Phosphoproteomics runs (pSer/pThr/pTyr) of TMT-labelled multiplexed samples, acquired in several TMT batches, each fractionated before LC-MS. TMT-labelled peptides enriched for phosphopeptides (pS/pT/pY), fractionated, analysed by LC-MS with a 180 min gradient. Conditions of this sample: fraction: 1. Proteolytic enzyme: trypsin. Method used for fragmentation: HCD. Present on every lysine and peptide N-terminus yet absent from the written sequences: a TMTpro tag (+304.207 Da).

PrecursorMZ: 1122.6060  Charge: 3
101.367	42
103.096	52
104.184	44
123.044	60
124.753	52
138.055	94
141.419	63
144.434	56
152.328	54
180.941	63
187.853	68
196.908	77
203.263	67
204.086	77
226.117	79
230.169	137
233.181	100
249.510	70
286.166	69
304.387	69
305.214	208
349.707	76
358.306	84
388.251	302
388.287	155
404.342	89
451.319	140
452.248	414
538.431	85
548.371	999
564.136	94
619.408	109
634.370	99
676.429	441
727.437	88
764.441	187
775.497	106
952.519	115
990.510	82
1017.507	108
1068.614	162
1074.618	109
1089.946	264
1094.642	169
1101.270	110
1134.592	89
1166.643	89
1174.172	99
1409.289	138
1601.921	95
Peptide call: M[+15.9949]PS[+79.9663]FGVSAPGKPSLEASLEVGAPK at M+1
Probability correct: 60%
Other contenders: M[+15.9949]PSFGVS[+79.9663]APGKPSLEASLEVGAPK at M+1 (30%)
Matched peaks (top candidate):
548.37: y2
676.43: y4
452.25: b1
388.25: y5++
305.21: intact tag
1094.64: y16++
451.32: y1
619.41: y3
775.50: y5
226.12: internal-APG